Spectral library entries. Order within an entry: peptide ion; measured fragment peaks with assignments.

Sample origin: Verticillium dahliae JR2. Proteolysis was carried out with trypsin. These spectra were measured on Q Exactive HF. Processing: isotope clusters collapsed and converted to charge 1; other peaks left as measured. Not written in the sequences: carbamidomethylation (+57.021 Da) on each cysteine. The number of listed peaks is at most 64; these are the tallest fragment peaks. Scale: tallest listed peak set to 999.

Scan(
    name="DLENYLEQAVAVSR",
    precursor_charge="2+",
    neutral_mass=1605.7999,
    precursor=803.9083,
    data=[(1379.681,28),(1378.700,35,"y12"),(1361.648,26),(1249.657,325,"y11"),(1232.622,21,"y11-NH3"),(1135.610,362,"y10"),(1074.589,73),(972.549,999,"y9"),(898.539,26),(878.465,68),(859.466,924,"y8"),(842.440,26,"y8-NH3"),(841.453,33,"y8-H2O"),(748.356,24,"b6"),(730.422,446,"y7"),(713.392,34,"y7-NH3"),(703.328,39),(670.423,93),(635.268,234,"b5"),(618.243,71,"b5-NH3"),(607.285,25),(602.364,308,"y6"),(590.248,101),(572.225,23),(531.325,196,"y5"),(520.249,23),(505.160,20),(503.210,24),(475.220,32),(472.202,162,"b4"),(457.207,29),(455.173,30,"b4-NH3"),(432.256,443,"y4"),(427.184,23),(407.157,37,"internal-ENY"),(403.162,75),(391.195,26),(389.146,38,"internal-ENY-H2O"),(361.219,140,"y3"),(361.157,21),(358.162,146,"b3"),(357.178,24,"internal-LEN"),(347.158,32),(347.104,23),(340.151,24,"b3-H2O"),(319.163,22),(278.113,84,"internal-NY"),(262.151,413,"y2"),(250.118,89,"internal-NY-CO"),(245.124,39,"y2-NH3"),(244.093,126,"internal-EN"),(243.133,62,"internal-LE"),(230.118,32),(229.118,415,"b2"),(226.083,74,"internal-EN-H2O"),(224.739,24),(201.123,726,"a2"),(200.140,38),(183.112,22),(175.119,153,"y1"),(169.134,62),(136.076,184,"imm Y"),(129.103,83),(120.081,98)]
)
Est. probability: 99%

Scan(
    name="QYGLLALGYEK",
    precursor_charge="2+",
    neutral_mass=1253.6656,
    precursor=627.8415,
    data=[(1236.663,636),(970.465,77),(963.548,699,"y9"),(961.503,61,"b9-H2O"),(906.534,62,"y8"),(855.434,62),(798.458,142,"b8-H2O"),(793.444,822,"y7"),(779.357,54),(680.361,999,"y6"),(610.352,437),(609.320,497,"y5"),(558.292,199,"b5-NH3"),(557.306,148,"b5-H2O"),(496.241,778,"y4"),(453.273,78),(445.207,327,"b4-NH3"),(444.223,188,"b4-H2O"),(439.217,213,"y3"),(417.212,489),(416.229,71),(412.257,64),(401.288,398),(386.244,53),(384.261,56),(377.220,63),(349.150,156,"b3"),(340.186,330),(334.174,77,"internal-YGL"),(332.123,95,"b3-NH3"),(331.139,71,"b3-H2O"),(298.212,61,"internal-LLA"),(284.196,73,"internal-GLL"),(276.155,275,"y2"),(275.103,225,"b2-NH3"),(274.119,230,"b2-H2O"),(264.134,599,"a2"),(262.150,178),(258.145,413,"y2-H2O"),(247.107,562),(246.124,454),(240.135,87),(229.118,63),(228.133,59),(227.177,64,"internal-LL"),(227.102,276),(219.149,73),(219.113,90),(201.124,73),(199.180,155,"internal-LL-CO"),(185.128,56,"internal-LA"),(175.119,630),(171.112,95,"internal-GL"),(157.133,265,"internal-LA-CO"),(147.113,433,"y1"),(143.118,393,"internal-GL-CO"),(136.076,732,"imm Y"),(130.086,178,"y1-NH3"),(129.102,403,"y1-H2O"),(129.066,59),(120.081,347),(110.071,82),(102.055,73,"imm E"),(101.071,163,"a1")]
)
Est. probability: 99%

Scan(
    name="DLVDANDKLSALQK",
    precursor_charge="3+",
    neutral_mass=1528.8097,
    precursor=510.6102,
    data=[(1565.249,14),(1301.704,284,"y12"),(1202.635,254,"y11"),(1087.615,137,"y10"),(1083.559,51),(1016.556,13),(999.543,12,"y9-NH3"),(908.445,27),(902.520,13,"y8"),(811.400,55),(809.380,88),(787.495,31,"y7"),(740.357,27),(722.349,29),(659.409,98,"y6"),(657.314,13),(593.313,13,"y11-NH3^2+"),(577.297,25),(546.326,87,"y5"),(515.208,11),(508.790,27,"y9^2+"),(506.263,29),(500.276,15,"y9-NH3^2+"),(459.295,15,"y4"),(454.729,64),(403.198,16),(388.254,29,"y3"),(333.191,13),(305.353,33),(301.115,26,"internal-DAN"),(294.181,56),(286.140,15,"internal-VDA"),(282.182,16),(275.171,52,"y2"),(258.144,89,"y2-NH3"),(257.161,63,"y2-H2O"),(242.150,14,"internal-LQ"),(240.133,25),(233.165,11),(229.118,233,"b2"),(219.113,15),(215.102,71,"internal-VD"),(213.159,45,"internal-LV"),(213.087,13),(201.124,999,"a2"),(187.108,30,"internal-VD-CO"),(187.071,14,"internal-DA"),(185.165,114,"internal-LV-CO"),(184.097,16),(183.113,96),(175.119,29),(173.128,89),(169.097,30),(159.092,25),(159.076,28,"internal-SA"),(156.102,35),(147.113,131,"y1"),(143.118,32),(141.102,69),(136.076,65),(130.087,70,"y1-NH3"),(129.102,152,"y1-H2O"),(120.081,73),(110.071,14)]
)
Est. probability: 99%